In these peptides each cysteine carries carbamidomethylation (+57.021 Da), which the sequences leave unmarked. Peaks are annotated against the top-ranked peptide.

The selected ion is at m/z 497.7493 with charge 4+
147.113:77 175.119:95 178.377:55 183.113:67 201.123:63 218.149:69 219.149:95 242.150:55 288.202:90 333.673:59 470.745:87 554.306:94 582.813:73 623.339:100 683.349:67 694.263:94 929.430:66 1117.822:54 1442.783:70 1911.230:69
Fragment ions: 175.119 y1 +R, 288.202 y2 +L, 554.306 y4 +HE, 683.349 y5 +E, 470.745 y8^2+ +SAV, 694.263 b6, 582.813 y10-NH3^2+, 183.113 IS-H2O internal, 201.123 IS internal, 242.150 LQ internal
Leading candidate: DDKYGDLQISAVEHELR [90%]
Monoisotopic mass: 1986.9647 Da | Mass error: +1.7 ppm | Intensity explained: 52% | Backbone bonds with an ion: 6 of 16 | From protein: Transporter (TRIADDRAFT_38332, B3S9D9) | Residues the ladder does not order: D1-D6, L7-I9, S10-V12, H14-E15

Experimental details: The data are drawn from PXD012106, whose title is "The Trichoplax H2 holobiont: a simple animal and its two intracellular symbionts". Species of origin: Trichoplax sp. H2. Recorded for this sample: material: whole animals. The enzyme used for digestion was trypsin. Mass spectrometer Q Exactive, fragmentation HCD.